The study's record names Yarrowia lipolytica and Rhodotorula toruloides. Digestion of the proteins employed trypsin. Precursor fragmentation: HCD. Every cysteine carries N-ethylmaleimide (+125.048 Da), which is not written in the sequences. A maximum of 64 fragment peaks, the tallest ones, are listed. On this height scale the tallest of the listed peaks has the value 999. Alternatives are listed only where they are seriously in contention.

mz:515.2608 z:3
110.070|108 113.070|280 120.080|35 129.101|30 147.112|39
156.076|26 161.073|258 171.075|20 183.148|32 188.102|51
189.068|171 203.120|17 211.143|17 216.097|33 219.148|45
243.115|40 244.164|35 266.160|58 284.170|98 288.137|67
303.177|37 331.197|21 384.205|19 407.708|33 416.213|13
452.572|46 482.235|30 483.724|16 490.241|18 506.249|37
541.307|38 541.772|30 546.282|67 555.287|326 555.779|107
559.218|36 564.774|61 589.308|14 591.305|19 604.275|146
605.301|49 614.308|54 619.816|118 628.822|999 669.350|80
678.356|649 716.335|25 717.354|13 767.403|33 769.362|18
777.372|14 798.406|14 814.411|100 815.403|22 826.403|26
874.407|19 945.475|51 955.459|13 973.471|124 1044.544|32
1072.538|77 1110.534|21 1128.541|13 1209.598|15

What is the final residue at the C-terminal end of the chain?
Lysine, K.

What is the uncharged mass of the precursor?
By the relation M = (m/z − 1.00728) × 3, M is 1542.761 Da.

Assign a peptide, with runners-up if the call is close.
GMVFGREPEGTVHK
Estimated confidence: 0.99

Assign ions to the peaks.
110.070 immonium H, 120.080 immonium F, 129.101 y1-18, 147.112 y1, 161.073 a2, 189.068 b2, 266.160 y2-18, 284.170 y2, 288.137 b3, 384.205 y7^2, 452.572 y12^3, 490.241 internal FGRE, 541.307 y5, 546.282 y10-18^2, 555.287 y10^2, 619.816 y11-18^2, 628.822 y11^2, 669.350 y12-18^2, 678.356 y12^2, 767.403 y7, 777.372 b7